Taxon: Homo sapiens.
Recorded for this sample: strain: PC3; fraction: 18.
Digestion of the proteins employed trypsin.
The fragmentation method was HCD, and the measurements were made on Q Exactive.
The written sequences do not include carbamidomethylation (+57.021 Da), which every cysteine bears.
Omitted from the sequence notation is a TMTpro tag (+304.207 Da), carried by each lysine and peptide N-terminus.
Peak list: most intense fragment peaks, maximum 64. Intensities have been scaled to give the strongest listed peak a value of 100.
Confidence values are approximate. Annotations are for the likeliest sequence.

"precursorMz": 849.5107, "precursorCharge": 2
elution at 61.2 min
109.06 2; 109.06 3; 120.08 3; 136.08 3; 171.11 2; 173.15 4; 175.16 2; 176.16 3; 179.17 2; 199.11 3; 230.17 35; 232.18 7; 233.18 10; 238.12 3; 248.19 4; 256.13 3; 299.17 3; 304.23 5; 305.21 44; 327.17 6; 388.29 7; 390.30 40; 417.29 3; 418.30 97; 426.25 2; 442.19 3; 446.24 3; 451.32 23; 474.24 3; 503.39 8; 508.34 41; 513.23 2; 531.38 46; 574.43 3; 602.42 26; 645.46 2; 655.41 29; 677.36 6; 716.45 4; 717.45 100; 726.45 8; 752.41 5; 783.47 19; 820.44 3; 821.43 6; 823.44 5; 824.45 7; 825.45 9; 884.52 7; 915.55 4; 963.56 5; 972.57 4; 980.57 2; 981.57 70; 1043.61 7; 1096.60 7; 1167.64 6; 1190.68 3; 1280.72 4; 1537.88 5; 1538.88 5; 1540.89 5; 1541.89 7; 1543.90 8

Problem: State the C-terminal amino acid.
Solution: That is lysine (K).

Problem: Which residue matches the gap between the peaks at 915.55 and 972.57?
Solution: The observed gap, 57.02, agrees with the residue mass of glycine (G), 57.02.

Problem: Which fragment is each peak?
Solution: 120.08 imm F | 171.11 internal-PT-CO | 199.11 internal-PT | 238.12 internal-PTG-H2O | 256.13 internal-PTG | 305.21 tag ion | 327.17 internal-PTGA | 390.30 a1 | 418.30 b1 | 451.32 y1 | 474.24 internal-PTGAF | 503.39 a2 | 508.34 y2 | 531.38 b2 | 574.43 a3 | 602.42 b3 | 655.41 y3 | 717.45 b4 | 726.45 y4 | 783.47 y5 | 884.52 y6 | 915.55 b6 | 963.56 y7-H2O | 972.57 b7 | 981.57 y7 | 1043.61 b8 | 1096.60 y8 | 1167.64 y9 | 1190.68 b9 | 1280.72 y10

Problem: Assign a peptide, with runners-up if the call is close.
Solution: LLADPTGAFGK
Confidence: confident, 99%

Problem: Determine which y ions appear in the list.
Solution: y1, y2, y3, y4, y5, y6, y7, y8, y9 and y10.